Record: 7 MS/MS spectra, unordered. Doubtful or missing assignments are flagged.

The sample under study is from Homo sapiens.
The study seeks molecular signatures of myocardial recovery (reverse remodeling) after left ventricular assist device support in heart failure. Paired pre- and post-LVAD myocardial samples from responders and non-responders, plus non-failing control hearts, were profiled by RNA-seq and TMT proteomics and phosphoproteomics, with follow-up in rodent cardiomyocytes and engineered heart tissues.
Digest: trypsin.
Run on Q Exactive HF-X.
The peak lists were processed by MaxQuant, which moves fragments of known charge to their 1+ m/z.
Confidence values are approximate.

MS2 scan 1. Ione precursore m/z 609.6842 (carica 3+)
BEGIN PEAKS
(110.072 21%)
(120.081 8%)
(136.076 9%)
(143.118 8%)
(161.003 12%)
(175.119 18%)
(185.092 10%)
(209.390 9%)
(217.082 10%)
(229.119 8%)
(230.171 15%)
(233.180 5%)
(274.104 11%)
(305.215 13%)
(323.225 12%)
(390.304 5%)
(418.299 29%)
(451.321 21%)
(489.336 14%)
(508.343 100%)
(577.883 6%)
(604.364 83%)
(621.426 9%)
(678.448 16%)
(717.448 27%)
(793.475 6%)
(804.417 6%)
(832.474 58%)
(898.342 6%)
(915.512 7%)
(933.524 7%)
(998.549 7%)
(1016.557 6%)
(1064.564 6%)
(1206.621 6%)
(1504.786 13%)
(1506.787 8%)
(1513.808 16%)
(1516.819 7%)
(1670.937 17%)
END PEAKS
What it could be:
* (+304.21)-LADLDTTDGLGK(+304.21) [0.99]
Intensity explained: 67%
Protein match: Nidogen-1 (NID1, P14543)
Species: Homo sapiens
Matched peaks: 217.08 internal DT | 229.12 internal DL | 274.10 internal TDG | 305.22 cleaved tag | 390.30 a1 | 418.30 b1 | 451.32 y1 | 489.34 b2 | 508.34 y2 | 604.36 b3 | 621.43 y3 | 678.45 y4 | 717.45 b4 | 793.48 y5 | 832.47 b5 | 915.51 b6-H2O | 933.52 b6 | 1016.56 b7-H2O | 1206.62 b9

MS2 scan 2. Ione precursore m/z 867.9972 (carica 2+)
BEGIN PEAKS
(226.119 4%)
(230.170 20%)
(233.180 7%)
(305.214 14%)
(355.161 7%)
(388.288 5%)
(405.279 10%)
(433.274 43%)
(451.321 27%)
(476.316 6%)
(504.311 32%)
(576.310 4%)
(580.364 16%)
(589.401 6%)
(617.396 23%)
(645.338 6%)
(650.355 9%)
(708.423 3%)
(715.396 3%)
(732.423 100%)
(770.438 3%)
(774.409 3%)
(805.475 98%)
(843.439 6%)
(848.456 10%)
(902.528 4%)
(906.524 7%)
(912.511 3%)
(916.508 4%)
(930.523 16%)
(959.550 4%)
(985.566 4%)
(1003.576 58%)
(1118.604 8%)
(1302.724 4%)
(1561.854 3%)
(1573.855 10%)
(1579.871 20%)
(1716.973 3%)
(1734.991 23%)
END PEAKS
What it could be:
* (+304.21)-QALDPTPQEK(+304.21) [0.99]
Intensity explained: 81%
Protein match: Protein-glutamine gamma-glutamyltransferase 2 (TGM2, P21980)
Species: Homo sapiens
Matched peaks: 226.12 internal PQ | 305.21 cleaved tag | 355.16 internal PQE | 405.28 a1 | 433.27 b1 | 451.32 y1 | 476.32 a2 | 504.31 b2 | 580.36 y2 | 589.40 a3 | 617.40 b3 | 708.42 y3 | 715.40 b4-NH3 | 732.42 b4 | 805.48 y4 | 902.53 a6 | 906.52 y5 | 912.51 b6-H2O | 930.52 b6 | 985.57 y6-H2O | 1003.58 y6 | 1118.60 y7 | 1302.72 y9 | 1734.99 precursor

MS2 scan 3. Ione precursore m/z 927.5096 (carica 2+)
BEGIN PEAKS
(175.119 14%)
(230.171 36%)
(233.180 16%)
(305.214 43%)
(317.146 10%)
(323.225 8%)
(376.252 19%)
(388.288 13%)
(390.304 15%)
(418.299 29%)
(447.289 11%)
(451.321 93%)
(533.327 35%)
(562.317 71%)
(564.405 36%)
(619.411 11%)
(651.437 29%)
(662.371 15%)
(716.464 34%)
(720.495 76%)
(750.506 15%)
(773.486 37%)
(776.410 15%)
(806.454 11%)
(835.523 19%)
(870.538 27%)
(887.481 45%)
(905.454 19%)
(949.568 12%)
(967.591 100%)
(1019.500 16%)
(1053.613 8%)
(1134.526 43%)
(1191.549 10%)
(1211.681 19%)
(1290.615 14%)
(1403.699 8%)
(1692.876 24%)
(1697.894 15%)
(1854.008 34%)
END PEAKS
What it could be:
* (+304.21)-IDENENN(+0.98)GVLK(+304.21) [0.99]
Intensity explained: 48%
Protein match: DDB1- and CUL4-associated factor 8 (DCAF8, Q5TAQ9)
Species: Homo sapiens
Matched peaks: 305.21 cleaved tag | 390.30 a1 | 418.30 b1 | 451.32 y1 | 533.33 b2 | 564.41 y2 | 662.37 b3 | 720.50 y4 | 776.41 b4 | 835.52 y5 | 905.45 b5 | 949.57 y6 | 1019.50 b6 | 1134.53 b7 | 1191.55 b8 | 1290.62 b9 | 1403.70 b10 | 1854.01 precursor

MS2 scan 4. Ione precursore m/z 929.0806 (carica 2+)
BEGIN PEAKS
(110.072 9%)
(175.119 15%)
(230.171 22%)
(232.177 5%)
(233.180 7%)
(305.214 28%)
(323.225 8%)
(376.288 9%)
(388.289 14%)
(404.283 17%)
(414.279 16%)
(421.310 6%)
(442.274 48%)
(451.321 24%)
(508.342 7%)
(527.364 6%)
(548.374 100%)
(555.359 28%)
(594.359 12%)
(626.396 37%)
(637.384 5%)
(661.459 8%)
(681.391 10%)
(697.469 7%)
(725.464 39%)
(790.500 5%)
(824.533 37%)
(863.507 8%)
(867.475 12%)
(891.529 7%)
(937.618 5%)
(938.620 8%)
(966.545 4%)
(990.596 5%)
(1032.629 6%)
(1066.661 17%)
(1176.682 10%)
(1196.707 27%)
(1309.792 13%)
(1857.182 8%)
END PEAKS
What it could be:
* (+304.21)-HIAVVLEEIPK(+304.21) selected as M+1 [0.99]
Intensity explained: 65%
Protein match: Syntaxin-binding protein 3 (STXBP3, O00186)
Species: Homo sapiens
Matched peaks: 110.07 immonium H | 305.21 cleaved tag | 414.28 a1 | 442.27 b1 | 451.32 y1 | 527.36 a2 | 548.37 y2 | 555.36 b2 | 626.40 b3 | 661.46 y3 | 697.47 a4 | 725.46 b4 | 790.50 y4 | 824.53 b5 | 937.62 b6 | 938.62 b6 13C | 1032.63 y6 | 1066.66 b7

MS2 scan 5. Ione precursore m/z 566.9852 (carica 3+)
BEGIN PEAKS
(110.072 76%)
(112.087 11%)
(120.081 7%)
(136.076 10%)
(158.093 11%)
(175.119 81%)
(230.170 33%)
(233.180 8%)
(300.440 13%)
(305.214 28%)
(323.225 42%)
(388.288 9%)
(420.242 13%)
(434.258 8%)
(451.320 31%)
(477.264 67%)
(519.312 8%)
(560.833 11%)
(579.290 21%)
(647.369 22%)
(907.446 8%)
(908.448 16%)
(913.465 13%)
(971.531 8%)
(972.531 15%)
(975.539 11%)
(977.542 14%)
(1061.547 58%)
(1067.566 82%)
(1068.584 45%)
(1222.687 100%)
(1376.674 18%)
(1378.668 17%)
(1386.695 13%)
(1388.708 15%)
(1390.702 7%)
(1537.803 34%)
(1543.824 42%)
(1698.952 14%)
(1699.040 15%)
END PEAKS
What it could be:
* (+304.21)-GDPNK(+304.21)P(+15.99)SGFR [0.35]
Matched peaks: 112.09 immonium R-NH3 | 120.08 immonium F | 158.09 y1-NH3 | 175.12 y1 | 305.21 cleaved tag | 477.26 b2 | 560.83 b5(2+) | 579.29 y5 | 1222.69 y8 | 1698.95 precursor

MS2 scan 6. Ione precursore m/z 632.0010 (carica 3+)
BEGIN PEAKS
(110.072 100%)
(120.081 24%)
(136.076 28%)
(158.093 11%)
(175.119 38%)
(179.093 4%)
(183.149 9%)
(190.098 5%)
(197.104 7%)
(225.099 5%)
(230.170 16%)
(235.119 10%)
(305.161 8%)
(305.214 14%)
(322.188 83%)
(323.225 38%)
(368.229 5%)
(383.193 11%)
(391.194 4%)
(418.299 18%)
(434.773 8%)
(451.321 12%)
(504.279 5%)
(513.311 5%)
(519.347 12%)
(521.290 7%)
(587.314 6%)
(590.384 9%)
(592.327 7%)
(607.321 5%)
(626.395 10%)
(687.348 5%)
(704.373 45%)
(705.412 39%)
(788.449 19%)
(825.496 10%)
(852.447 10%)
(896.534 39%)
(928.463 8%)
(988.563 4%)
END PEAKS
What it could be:
* (+304.21)-LTADM(+15.99)ISHPLGDFR selected as M+1 [0.99]
Intensity explained: 69%
Protein match: Cdc42 effector protein 1 (CDC42EP1, Q00587)
Species: Homo sapiens
Matched peaks: 110.07 immonium H | 120.08 immonium F | 158.09 y1-NH3 | 175.12 y1 | 197.10 internal SH-CO | 225.10 internal SH | 235.12 internal HP | 305.16 y2-NH3 | 305.21 cleaved tag | 322.19 y2 | 383.19 internal PLGD | 418.30 b1 | 519.35 b2 | 590.38 b3 | 607.32 y5 | 687.35 y6-NH3 | 704.37 y6 | 705.41 b4 | 788.45 b5-CH4SO | 852.45 b5 | 928.46 y8 | 988.56 b7-CH4SO

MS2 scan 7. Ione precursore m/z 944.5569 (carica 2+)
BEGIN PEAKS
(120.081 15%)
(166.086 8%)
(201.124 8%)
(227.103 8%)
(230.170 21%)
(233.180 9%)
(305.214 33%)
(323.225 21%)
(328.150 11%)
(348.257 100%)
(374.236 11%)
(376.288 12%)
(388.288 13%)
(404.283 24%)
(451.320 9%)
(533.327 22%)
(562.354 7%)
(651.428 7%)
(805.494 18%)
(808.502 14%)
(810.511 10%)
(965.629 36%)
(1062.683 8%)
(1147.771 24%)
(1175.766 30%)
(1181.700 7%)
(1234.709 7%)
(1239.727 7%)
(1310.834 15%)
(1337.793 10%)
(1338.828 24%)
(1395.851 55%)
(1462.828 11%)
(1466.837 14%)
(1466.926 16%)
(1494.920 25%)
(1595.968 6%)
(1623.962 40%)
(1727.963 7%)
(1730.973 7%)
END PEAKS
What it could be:
* (+304.21)-VEK(+304.21)PLYGVEVF [0.99]
Intensity explained: 55%
Protein match: Titin (TTN, Q8WZ42)
Species: Homo sapiens
Matched peaks: 120.08 immonium F | 166.09 y1 | 305.21 cleaved tag | 376.29 a1 | 404.28 b1 | 533.33 b2 | 562.35 internal EK(+304.21) | 965.63 b3 | 1062.68 b4 | 1147.77 a5 | 1175.77 b5 | 1310.83 a6 | 1338.83 b6 | 1395.85 b7 | 1466.93 a8 | 1494.92 b8 | 1595.97 a9 | 1623.96 b9